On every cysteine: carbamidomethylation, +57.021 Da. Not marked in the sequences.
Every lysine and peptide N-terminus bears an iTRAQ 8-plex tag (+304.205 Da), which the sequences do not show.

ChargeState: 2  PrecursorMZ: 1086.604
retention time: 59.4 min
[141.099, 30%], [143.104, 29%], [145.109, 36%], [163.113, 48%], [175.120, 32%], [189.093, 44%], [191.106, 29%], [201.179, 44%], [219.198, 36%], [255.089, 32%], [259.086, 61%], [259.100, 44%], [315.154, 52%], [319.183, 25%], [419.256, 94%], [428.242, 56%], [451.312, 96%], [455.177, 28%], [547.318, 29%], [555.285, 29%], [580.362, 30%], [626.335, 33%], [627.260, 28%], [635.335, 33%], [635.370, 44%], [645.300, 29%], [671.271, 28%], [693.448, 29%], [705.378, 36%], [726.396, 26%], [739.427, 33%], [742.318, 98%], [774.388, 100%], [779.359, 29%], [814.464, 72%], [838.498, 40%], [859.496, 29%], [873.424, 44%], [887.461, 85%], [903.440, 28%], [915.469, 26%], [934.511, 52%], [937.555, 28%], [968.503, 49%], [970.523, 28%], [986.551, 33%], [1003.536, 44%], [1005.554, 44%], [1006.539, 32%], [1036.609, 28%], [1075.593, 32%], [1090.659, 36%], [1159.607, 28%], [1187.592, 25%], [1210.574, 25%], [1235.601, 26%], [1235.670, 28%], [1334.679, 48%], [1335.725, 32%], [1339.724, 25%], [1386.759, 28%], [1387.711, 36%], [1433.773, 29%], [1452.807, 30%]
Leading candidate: SFSLVVVSDALDYLSPR - highly likely, 90%
Formula: C92[13C]7H158N23[15N]O30; Intensity explained: 12%; Backbone bonds with an ion: 6 of 16; Neutral mass: 2171.193 Da
Peak annotations:
| m/z | ion |
|---|---|
| 175.120 | y1 |
| 626.335 | b3 |
| 739.427 | b4 |
| 838.498 | b5 |
| 934.511 | y8 |
| 937.555 | b6 |
| 1334.679 | y12 |
| 1433.773 | y13 |

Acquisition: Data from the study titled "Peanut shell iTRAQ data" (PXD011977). Sample source (organism): Arachis hypogaea. The sample: run type: fraction series; material: shell; extract: high-pH reversed-phase peptide fraction; itraq channels: mixed treatment conditions. Digestion of the proteins employed trypsin. The instrument was TripleTOF 5600.